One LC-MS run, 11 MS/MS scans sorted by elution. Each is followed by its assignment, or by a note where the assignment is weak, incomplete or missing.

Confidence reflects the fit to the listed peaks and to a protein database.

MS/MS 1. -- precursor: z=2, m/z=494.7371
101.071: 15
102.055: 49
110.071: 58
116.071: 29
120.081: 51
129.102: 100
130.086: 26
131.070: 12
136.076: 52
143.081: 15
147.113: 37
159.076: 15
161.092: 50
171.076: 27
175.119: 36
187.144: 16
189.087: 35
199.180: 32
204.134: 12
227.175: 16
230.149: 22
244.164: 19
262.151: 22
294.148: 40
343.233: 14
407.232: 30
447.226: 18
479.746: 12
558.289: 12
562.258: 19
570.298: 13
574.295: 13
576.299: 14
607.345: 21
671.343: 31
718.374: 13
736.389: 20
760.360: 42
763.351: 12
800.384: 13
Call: TSETYLM(ox)K 99%
Matched intensity: 54%; Observed mass: 987.460 Da; Residues whose order the peaks leave open: T1-S2
Assigned peaks:
  147.113 y1
  294.148 y2
  407.232 y3
  570.298 y4
  671.343 y5
  800.384 y6
  189.087 b2
  129.102 y1-18
  130.086 y1-17
  230.149 y2-64
  343.233 y3-64
  607.345 y5-64
  736.389 y6-64
  171.076 b2-18
  161.092 a2
  102.055 imm E
  136.076 imm Y

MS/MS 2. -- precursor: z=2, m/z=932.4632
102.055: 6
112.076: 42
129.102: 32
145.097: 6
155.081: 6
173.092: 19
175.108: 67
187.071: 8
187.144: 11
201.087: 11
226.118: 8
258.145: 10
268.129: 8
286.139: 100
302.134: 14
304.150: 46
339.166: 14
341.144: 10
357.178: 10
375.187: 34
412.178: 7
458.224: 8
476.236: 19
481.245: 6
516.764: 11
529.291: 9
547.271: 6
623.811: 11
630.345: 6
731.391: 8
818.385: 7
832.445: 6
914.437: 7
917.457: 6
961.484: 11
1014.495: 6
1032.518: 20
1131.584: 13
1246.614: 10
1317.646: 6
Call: no reliable match
Observed mass: 1862.912 Da

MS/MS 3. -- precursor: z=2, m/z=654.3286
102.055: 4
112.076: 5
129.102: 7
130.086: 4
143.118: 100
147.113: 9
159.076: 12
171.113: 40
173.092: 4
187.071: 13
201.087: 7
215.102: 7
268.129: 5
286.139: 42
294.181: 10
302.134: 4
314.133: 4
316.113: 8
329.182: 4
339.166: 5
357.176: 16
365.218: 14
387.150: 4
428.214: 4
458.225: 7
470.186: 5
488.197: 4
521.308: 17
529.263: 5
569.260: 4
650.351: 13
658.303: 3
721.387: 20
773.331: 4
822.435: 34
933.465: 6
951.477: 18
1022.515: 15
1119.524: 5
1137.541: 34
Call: AVDAETAEK(fo)AFK 90%
Matched intensity: 94%; From protein: Immunoglobulin G-binding protein G (spg, P06654); Organism: Streptococcus sp.; Observed mass: 1306.643 Da; Residues whose order the peaks leave open: A1-V2
Assigned peaks:
  147.113 y1
  294.181 y2
  365.218 y3
  521.308 y4
  650.351 y5
  721.387 y6
  822.435 y7
  951.477 y8
  1022.515 y9
  1137.541 y10
  171.113 b2
  286.139 b3
  357.176 b4
  658.303 b7
  129.102 y1-18
  130.086 y1-17
  933.465 y8-18
  1119.524 y10-18
  268.129 b3-18
  339.166 b4-18
  569.260 b6-18
  143.118 a2
  329.182 a4
  159.076 internal DA-28
  173.092 internal TA
  187.071 internal DA
  201.087 internal AE
  215.102 internal VD
  302.134 internal AET
  316.113 internal DAE
  428.214 internal AEK(fo)A
  458.225 internal TAEK(fo)
  102.055 imm E

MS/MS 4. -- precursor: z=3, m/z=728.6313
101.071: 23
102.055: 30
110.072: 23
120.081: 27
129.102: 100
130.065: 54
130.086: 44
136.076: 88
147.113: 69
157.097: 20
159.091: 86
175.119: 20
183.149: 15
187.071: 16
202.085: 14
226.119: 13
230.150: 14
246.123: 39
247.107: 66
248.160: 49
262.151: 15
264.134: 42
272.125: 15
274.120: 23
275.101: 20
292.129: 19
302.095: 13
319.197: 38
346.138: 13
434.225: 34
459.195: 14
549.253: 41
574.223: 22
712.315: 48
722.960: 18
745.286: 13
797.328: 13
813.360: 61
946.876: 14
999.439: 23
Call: QYANDNGVDGEWTYDDATK with a sodium ion in place of a proton (+21.982 Da); the site is not settled 90%
From protein: Immunoglobulin G-binding protein G (spg, P06654); Organism: Streptococcus sp.; Observed mass: 2182.872 Da
Assigned peaks:
  147.113 y1
  248.160 y2
  319.197 y3
  434.225 y4
  549.253 y5
  712.315 y6
  813.360 y7
  999.439 y8
  946.876 y17^2
  292.129 b2
  129.102 y1-18
  130.086 y1-17
  230.150 y2-18
  274.120 b2-18
  275.101 b2-17
  346.138 b3-17
  459.195 b4-18
  574.223 b5-18
  745.286 b7-18
  101.071 a1
  264.134 a2
  722.960 p-17^3
  157.097 internal GV
  187.071 internal GE
  102.055 imm E
  136.076 imm Y
  159.091 imm W

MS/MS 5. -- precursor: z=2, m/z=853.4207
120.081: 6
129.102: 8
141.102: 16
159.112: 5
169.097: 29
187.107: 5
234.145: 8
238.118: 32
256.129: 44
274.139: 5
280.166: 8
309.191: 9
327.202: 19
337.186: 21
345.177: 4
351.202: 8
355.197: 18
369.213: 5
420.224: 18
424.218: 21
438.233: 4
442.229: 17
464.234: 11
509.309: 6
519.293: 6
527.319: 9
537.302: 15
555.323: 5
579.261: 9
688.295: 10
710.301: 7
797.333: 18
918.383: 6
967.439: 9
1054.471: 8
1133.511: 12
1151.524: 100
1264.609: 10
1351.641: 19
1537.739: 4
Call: PASVSLPSGISMDTESK 99%
Matched intensity: 83%; From protein: Zinc finger protein 384 (ZNF384, Q8TF68); Organism: Homo sapiens; Observed mass: 1704.827 Da; Residues whose order the peaks leave open: P1-A2, G9-I10, T14-E15, S16-K17
Assigned peaks:
  234.145 y2
  464.234 y4
  579.261 y5
  710.301 y6
  797.333 y7
  967.439 y9
  1054.471 y10
  1151.524 y11
  1264.609 y12
  1351.641 y13
  1537.739 y15
  169.097 b2
  256.129 b3
  355.197 b4
  442.229 b5
  129.102 y1-18
  345.177 y3-18
  1133.511 y11-18
  238.118 b3-18
  337.186 b4-18
  424.218 b5-18
  537.302 b6-18
  141.102 a2
  327.202 a4
  159.112 internal SV-28
  187.107 internal SV
  274.139 internal SVS

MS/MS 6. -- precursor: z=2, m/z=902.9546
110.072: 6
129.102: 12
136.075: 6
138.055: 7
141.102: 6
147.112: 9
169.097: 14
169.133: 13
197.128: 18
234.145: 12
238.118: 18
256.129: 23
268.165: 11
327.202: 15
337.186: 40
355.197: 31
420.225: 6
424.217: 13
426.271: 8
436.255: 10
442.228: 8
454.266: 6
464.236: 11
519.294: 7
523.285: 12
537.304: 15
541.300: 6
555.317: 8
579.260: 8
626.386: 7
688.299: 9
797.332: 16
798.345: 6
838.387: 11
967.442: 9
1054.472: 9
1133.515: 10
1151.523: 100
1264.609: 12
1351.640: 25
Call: VPASVSLPSGISMDTESK 99%
Matched intensity: 84%; From protein: Zinc finger protein 384 (ZNF384, Q8TF68); Organism: Homo sapiens; Observed mass: 1803.895 Da; Residues whose order the peaks leave open: V1-P2, G10-I11, S12-M13, T15-E16
Assigned peaks:
  147.112 y1
  234.145 y2
  464.236 y4
  579.260 y5
  797.332 y7
  967.442 y9
  1054.472 y10
  1151.523 y11
  1264.609 y12
  1351.640 y13
  197.128 b2
  268.165 b3
  355.197 b4
  454.266 b5
  541.300 b6
  129.102 y1-18
  1133.515 y11-18
  337.186 b4-18
  436.255 b5-18
  523.285 b6-18
  169.133 a2
  327.202 a4
  426.271 a5
  141.102 internal PA-28
  169.097 internal PA
  238.118 internal PAS-18
  256.129 internal PAS
  442.228 internal PASVS
  555.317 internal PASVSL

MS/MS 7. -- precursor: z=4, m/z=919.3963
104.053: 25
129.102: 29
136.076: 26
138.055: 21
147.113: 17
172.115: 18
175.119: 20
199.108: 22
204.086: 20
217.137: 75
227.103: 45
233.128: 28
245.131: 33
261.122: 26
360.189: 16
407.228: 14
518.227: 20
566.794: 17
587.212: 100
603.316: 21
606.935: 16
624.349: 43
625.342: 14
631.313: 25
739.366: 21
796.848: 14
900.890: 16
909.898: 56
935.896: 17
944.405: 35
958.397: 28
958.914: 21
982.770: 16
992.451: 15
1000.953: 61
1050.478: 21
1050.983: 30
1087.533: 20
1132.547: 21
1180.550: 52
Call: MLESGLPEMNDPYVLS(ph)PEDDDDHQKDGKTYR 90%
Matched intensity: 76%; From protein: Zinc finger protein 384 (ZNF384, Q8TF68); Organism: Homo sapiens; Observed mass: 3673.556 Da; Residues whose order the peaks leave open: M1-L2, E3-G5, P7-S16, P17-E18, H23-K25, G27-Y30
Assigned peaks:
  175.119 y1
  624.349 y5
  739.366 y6
  566.794 y9^2
  796.848 y13^2
  909.898 y15^2
  606.935 y15^3
  245.131 b2
  518.227 b5
  631.313 b6
  900.890 y15-18^2
  944.405 y16-98^2
  1000.953 y17-98^2
  1050.478 y18-98^2
  1180.550 y20-98^2
  217.137 a2
  603.316 a6
  199.108 internal PE-28
  227.103 internal PE
  233.128 internal PY-28
  261.122 internal PY
  360.189 internal PYV
  587.212 internal PEMND
  104.053 imm M
  136.076 imm Y
  1050.983 y18-98^2 13C

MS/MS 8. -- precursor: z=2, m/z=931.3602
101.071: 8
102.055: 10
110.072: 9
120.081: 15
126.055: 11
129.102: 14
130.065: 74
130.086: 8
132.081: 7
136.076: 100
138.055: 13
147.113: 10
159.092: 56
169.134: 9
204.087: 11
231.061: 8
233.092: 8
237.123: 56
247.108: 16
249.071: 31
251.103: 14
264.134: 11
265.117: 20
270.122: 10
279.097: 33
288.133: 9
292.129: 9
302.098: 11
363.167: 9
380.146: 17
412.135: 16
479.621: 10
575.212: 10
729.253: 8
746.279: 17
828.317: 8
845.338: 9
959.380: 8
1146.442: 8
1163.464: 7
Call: QYANDNGVDGEWTYDD 90%
Matched intensity: 70%; From protein: Immunoglobulin G-binding protein G (spg, P06654); Organism: Streptococcus sp.; Observed mass: 1860.706 Da; Residues whose order the peaks leave open: Q1-Y2, N4-E11, W12-T13
Assigned peaks:
  249.071 y2
  412.135 y3
  292.129 b2
  363.167 b3
  1163.464 b11
  231.061 y2-18
  575.212 b5-17
  746.279 b7-17
  845.338 b8-17
  959.380 b9-18
  1146.442 b11-17
  101.071 a1
  264.134 a2
  237.123 internal TY-28
  247.108 internal TY-18
  251.103 internal YD-28
  265.117 internal TY
  270.122 internal WT-18
  279.097 internal YD
  288.133 internal WT
  302.098 internal DGE
  380.146 internal TYD
  102.055 imm E
  136.076 imm Y
  159.092 imm W

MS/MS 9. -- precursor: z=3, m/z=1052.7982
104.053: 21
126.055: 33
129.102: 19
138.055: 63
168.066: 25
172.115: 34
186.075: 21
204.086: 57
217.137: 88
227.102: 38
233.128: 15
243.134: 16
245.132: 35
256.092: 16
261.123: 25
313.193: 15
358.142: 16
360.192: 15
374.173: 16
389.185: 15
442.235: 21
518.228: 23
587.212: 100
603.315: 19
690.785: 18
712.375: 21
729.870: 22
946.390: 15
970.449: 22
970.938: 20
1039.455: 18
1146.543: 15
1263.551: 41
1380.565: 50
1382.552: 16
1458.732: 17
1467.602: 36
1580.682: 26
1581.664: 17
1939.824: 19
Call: MLESGLPEMNDPYVLSPEDD(-h2o)DDHQKDGK 10%; else MLESGLPEMNDPYVLSPEDDD(-h2o)DHQKDGK 10%; else MLESGLPEMNDPYVLSPEDDDD(-h2o)HQKDGK 10%
Positional isomers that this scan does not fully resolve.
Observed mass: 3155.373 Da
Assigned peaks, assuming the first:
  712.375 y6
  1039.455 y9
  1380.565 y12
  690.785 y12^2
  1467.602 y13
  1580.682 y14
  970.449 y17^2
  1263.551 y22^2
  245.132 b2
  374.173 b3
  518.228 b5
  129.102 y1-18
  217.137 a2
  358.142 internal PEM
  360.192 internal PYV
  587.212 internal PEMND
  104.053 imm M

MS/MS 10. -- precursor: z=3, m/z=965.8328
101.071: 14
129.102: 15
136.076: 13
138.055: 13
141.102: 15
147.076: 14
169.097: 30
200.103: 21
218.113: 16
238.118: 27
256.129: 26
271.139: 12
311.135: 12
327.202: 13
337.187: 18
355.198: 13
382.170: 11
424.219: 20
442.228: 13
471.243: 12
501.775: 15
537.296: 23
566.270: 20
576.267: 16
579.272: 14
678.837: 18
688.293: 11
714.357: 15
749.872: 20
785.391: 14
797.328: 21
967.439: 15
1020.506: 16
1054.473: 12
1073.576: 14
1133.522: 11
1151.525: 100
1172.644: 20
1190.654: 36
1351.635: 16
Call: APPHYPTLLTVPASVSLPSGISMDTESK 90%
Matched intensity: 60%; From protein: Zinc finger protein 384 (ZNF384, Q8TF68); Organism: Homo sapiens; Observed mass: 2894.477 Da; Residues whose order the peaks leave open: A1-P2, P3-Y5, P6-V11, P12-V15, S16-L17, G20-I21, S22-K28
Assigned peaks:
  797.328 y7
  967.439 y9
  1054.473 y10
  1151.525 y11
  576.267 y11^2
  1351.635 y13
  169.097 b2
  566.270 b5
  1190.654 b11
  129.102 y1-18
  1133.522 y11-18
  1073.576 b10-18
  537.296 b10-18^2
  1172.644 b11-18
  141.102 a2
  238.118 internal PAS-18
  256.129 internal PAS
  355.198 internal VPAS
  442.228 internal PASVS
  136.076 imm Y

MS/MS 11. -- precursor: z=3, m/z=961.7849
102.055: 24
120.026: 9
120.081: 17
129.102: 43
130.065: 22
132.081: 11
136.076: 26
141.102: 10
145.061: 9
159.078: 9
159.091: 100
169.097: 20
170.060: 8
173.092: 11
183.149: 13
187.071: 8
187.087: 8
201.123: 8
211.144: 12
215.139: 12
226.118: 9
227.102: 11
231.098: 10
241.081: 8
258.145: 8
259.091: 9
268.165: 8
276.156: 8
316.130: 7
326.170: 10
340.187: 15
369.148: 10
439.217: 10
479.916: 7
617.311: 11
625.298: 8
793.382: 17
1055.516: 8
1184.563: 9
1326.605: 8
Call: EAWEEEQ(deam)EVAELLKEEFPAWYEK 55%; else EAWEEEQEVAELLKEEFPAWYEK isolated at M+1 20%
Deamidation and a 13C precursor both add about 1 Da.
Observed mass: 2882.333 Da
Assigned peaks, assuming the first:
  276.156 y2
  439.217 y3
  625.298 y4
  793.382 y6
  1055.516 y17^2
  1184.563 y19^2
  129.102 y1-18
  258.145 y2-18
  102.055 a1
  173.092 a2
  141.102 internal PA-28
  169.097 internal PA
  231.098 internal EE-28
  241.081 internal EE-18
  259.091 internal EE
  316.130 internal WE
  120.081 imm F
  136.076 imm Y
  159.091 imm W

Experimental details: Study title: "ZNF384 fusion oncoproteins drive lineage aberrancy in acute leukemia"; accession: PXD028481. This one is from Homo sapiens. The sample: extract: RIME chromatin immunoprecipitation. The sample was digested using trypsin. Instrument = Q Exactive; fragmentation = HCD.